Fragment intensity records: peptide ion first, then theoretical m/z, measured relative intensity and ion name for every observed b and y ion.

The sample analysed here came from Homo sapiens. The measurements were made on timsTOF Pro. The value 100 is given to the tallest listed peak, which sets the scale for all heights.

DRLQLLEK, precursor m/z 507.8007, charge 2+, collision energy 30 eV
(272.135,38%) [b2]; (276.155,31%) [y2]; (385.219,9%) [b3]; (389.239,15%) [y3];
(502.324,12%) [y4]; (513.278,66%) [b4]; (626.362,100%) [b5]; (630.382,13%) [y5];
(739.446,31%) [b6]; (743.466,12%) [y6]; (868.489,23%) [b7]

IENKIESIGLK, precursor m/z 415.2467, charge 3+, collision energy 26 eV
(317.218,22%) [y3]; (380.234,59%) [y7 2+]; (430.302,22%) [y4]; (444.282,79%) [y8 2+];
(517.334,49%) [y5]; (565.824,70%) [y10 2+]; (598.356,29%) [b5]; (646.377,100%) [y6];
(759.461,10%) [y7]; (887.556,21%) [y8]

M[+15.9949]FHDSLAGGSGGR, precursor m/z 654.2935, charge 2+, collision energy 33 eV
(289.162,16%) [y3]; (295.111,21%) [b2]; (376.194,25%) [y4]; (432.170,34%) [b3];
(433.215,36%) [y5]; (490.237,100%) [y6]; (547.197,42%) [b4]; (561.274,40%) [y7];
(634.229,32%) [b5]; (674.358,10%) [y8]; (747.313,9%) [b6]; (761.390,23%) [y9];
(818.350,32%) [b7]; (876.417,79%) [y10]; (1013.476,18%) [y11]; (1019.425,24%) [b10];
(1076.447,12%) [b11]; (1133.468,17%) [b12]; (1160.544,10%) [y12]

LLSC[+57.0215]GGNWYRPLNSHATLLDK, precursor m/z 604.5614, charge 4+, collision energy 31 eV
(262.140,46%) [y2]; (375.224,22%) [y3]; (442.745,100%) [y8 2+]; (488.308,71%) [y4];
(589.356,50%) [y5]; (604.287,48%) [b10 2+]; (604.835,31%) [y11 2+]; (660.393,44%) [y6];
(764.418,51%) [y13 2+]; (857.457,41%) [y14 2+]; (884.484,38%) [y8]; (942.989,8%) [y16 2+];
(971.500,22%) [y17 2+]; (1051.516,41%) [y18 2+]; (1095.031,40%) [y19 2+]; (1207.568,11%) [b10];
(1208.663,24%) [y11]

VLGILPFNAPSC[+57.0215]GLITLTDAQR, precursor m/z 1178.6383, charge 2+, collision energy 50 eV
(303.178,100%) [y2]; (374.215,98%) [y3]; (383.265,90%) [b4]; (489.242,75%) [y4];
(496.349,77%) [b5]; (917.505,53%) [y8]; (925.551,82%) [b9]; (1326.688,33%) [b13]

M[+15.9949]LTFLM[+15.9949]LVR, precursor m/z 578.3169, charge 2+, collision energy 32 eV
(261.127,74%) [b2]; (274.187,10%) [y2]; (362.174,13%) [b3]; (387.271,45%) [y3];
(509.243,12%) [b4]; (534.307,69%) [y4]; (622.327,12%) [b5]; (647.391,39%) [y5];
(769.362,8%) [b6]; (794.459,100%) [y6]; (895.507,92%) [y7]; (981.515,2%) [b8];
(1008.591,2%) [y8]

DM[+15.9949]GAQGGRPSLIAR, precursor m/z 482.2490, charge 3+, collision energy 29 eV
(246.156,12%) [y2]; (263.070,15%) [b2]; (320.091,2%) [b3]; (328.708,14%) [y6 2+];
(359.240,12%) [y3]; (391.128,4%) [b4]; (406.759,10%) [y7 2+]; (435.269,20%) [y8 2+];
(463.780,32%) [y9 2+]; (472.324,11%) [y4]; (487.211,12%) [b10 2+]; (527.809,54%) [y10 2+];
(559.356,11%) [y5]; (563.328,27%) [y11 2+]; (591.839,100%) [y12 2+]; (656.409,41%) [y6];
(812.510,9%) [y7]; (926.553,13%) [y9]

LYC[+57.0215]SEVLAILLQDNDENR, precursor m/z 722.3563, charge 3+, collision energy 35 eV
(289.162,52%) [y2]; (324.141,79%) [y5 2+]; (418.204,61%) [y3]; (533.231,51%) [y4];
(615.310,31%) [y10 2+]; (647.274,74%) [y5]; (653.260,37%) [b5]; (752.328,32%) [b6];
(762.301,27%) [y6]; (865.412,32%) [b7]; (890.360,100%) [y7]; (1003.444,70%) [y8];
(1116.528,54%) [y9]

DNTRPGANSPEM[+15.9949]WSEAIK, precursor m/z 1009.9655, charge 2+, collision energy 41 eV
(260.197,7%) [y2]; (331.234,8%) [y3]; (487.226,4%) [b4]; (641.300,3%) [b6];
(733.388,4%) [y6]; (913.412,5%) [b9]; (1009.466,7%) [y8]; (1010.465,100%) [b10];
(1106.519,3%) [y9]; (1286.543,3%) [b12]; (1532.705,6%) [y14]

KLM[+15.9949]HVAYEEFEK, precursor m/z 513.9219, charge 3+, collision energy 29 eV
(263.644,33%) [b4 2+]; (276.155,38%) [y2]; (313.178,24%) [b5 2+]; (348.697,28%) [b6 2+];
(389.222,18%) [b3]; (422.690,21%) [y6 2+]; (423.224,52%) [y3]; (430.228,15%) [b7 2+];
(494.750,24%) [b8 2+]; (507.743,23%) [y8 2+]; (526.281,100%) [b4]; (552.266,28%) [y4];
(559.271,18%) [b9 2+]; (576.272,35%) [y9 2+]; (625.349,17%) [b5]; (649.790,28%) [y10 2+];
(681.309,39%) [y5]; (696.386,17%) [b6]; (697.326,10%) [b11 2+]; (706.332,24%) [y11 2+];
(844.372,40%) [y6]; (859.449,10%) [b7]; (915.409,58%) [y7]; (988.492,15%) [b8];
(1014.478,18%) [y8]; (1117.535,13%) [b9]; (1264.603,11%) [b10]

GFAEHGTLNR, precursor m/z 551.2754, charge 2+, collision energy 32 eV
(205.097,42%) [b2]; (276.134,28%) [b3]; (289.162,25%) [y2]; (402.246,48%) [y3];
(503.294,40%) [y4]; (542.236,39%) [b5]; (560.315,100%) [y5]; (599.257,37%) [b6];
(697.374,37%) [y6]; (700.305,15%) [b7]; (813.389,34%) [b8]; (826.417,32%) [y7];
(897.454,23%) [y8]; (927.432,31%) [b9]

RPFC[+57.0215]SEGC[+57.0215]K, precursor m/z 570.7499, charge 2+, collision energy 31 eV
(307.143,100%) [y2]; (364.165,57%) [y3]; (493.208,67%) [y4]; (561.260,35%) [b4];
(580.240,22%) [y5]; (648.292,62%) [b5]; (740.270,23%) [y6]; (777.335,57%) [b6];
(834.356,22%) [b7]; (984.391,21%) [y8]; (994.387,9%) [b8]